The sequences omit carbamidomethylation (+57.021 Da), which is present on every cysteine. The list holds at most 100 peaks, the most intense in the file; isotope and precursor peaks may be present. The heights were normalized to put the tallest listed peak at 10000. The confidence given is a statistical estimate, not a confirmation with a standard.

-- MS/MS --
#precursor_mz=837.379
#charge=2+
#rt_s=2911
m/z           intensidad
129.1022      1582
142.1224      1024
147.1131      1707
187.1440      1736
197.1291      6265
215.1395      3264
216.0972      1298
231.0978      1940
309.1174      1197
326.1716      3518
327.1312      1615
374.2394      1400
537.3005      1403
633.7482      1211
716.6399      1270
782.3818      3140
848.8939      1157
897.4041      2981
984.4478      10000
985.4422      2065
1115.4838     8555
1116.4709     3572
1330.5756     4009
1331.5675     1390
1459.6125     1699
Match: ITESQMSDMNYQVK (0.99)
Calculated mass: 1672.7437 Da | Matched intensity: 81% | Bond coverage: 9 of 13 | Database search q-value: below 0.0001 | Protein match: ABC transporter permease/substrate-binding protein (IGS65_002775, A0AAX1K3S1) | Observed mass: 1672.743 Da | Stretches of unproven order: I1-T2, S4-Q5, M9-N10, Q12-V13
What each peak is:
129.10 → y1-H2O
147.11 → y1
187.14 → a2
197.13 → b2-H2O
215.14 → b2
216.10 → int(SQ)
231.10 → int(TE)
326.17 → b3-H2O
374.24 → y3
537.30 → y4
782.38 → y6
897.40 → y7
984.45 → y8
1115.48 → y9
1330.58 → y11
1331.57 → y11 13C
1459.61 → y12

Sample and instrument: Sample organism: Streptococcus mutans serotype C. Experimental condition: material: cytoplasmic membrane; medium: Terleckyj defined medium; genotype: srtA deletion. Peptides were generated by digestion with trypsin. Recorded on Q Exactive HF.